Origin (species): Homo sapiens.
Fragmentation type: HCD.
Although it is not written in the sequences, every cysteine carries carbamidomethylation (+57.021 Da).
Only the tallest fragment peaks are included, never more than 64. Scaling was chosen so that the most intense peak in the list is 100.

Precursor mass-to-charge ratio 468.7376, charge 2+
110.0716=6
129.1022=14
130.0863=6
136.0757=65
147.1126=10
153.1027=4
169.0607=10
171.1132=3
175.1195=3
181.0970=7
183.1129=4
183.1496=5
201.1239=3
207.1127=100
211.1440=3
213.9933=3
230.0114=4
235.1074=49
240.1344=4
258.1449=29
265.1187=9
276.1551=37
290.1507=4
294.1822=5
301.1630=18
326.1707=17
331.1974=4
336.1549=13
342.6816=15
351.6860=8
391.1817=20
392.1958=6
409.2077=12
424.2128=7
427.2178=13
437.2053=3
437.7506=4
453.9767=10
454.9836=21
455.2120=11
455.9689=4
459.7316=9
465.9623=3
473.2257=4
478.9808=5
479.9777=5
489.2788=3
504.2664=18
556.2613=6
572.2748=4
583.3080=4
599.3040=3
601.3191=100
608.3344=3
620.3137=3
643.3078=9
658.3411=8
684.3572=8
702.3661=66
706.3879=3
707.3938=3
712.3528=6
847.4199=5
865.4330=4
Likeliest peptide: AYTPLDEK
Reliability: high
Chemical formula: C42H65N9O15; Error: +0.7 ppm; Bonds covered: 7 of 7; Neutral mass: 935.461 Da
Fragment matches:
110.0716=6 = ?
129.1022=14 = y1-H2O
130.0863=6 = y1-NH3
136.0757=65 = imm Y
147.1126=10 = y1
153.1027=4 = ?
169.0607=10 = ?
171.1132=3 = ?
175.1195=3 = ?
181.0970=7 = ?
183.1129=4 = ?
183.1496=5 = int(PL-CO)
201.1239=3 = ?
207.1127=100 = a2
211.1440=3 = int(PL)
213.9933=3 = ?
230.0114=4 = ?
235.1074=49 = b2
240.1344=4 = ?
258.1449=29 = y2-H2O
265.1187=9 = int(YT)
276.1551=37 = y2
290.1507=4 = ?
294.1822=5 = ?
301.1630=18 = y5^2+
326.1707=17 = int(PLD)
331.1974=4 = ?
336.1549=13 = b3
342.6816=15 = y6-H2O^2+
351.6860=8 = y6^2+
391.1817=20 = y3
392.1958=6 = ?
409.2077=12 = ?
424.2128=7 = y7-H2O^2+
427.2178=13 = int(TPLD)
437.2053=3 = ?
437.7506=4 = ?
453.9767=10 = ?
454.9836=21 = ?
455.2120=11 = int(PLDE)
455.9689=4 = ?
459.7316=9 = p-H2O^2+
465.9623=3 = ?
473.2257=4 = ?
478.9808=5 = ?
479.9777=5 = ?
489.2788=3 = ?
504.2664=18 = y4
556.2613=6 = ?
572.2748=4 = ?
583.3080=4 = y5-H2O
599.3040=3 = ?
601.3191=100 = y5
608.3344=3 = ?
620.3137=3 = ?
643.3078=9 = b6-H2O
658.3411=8 = ?
684.3572=8 = y6-H2O
702.3661=66 = y6
706.3879=3 = ?
707.3938=3 = ?
712.3528=6 = ?
847.4199=5 = y7-H2O
865.4330=4 = y7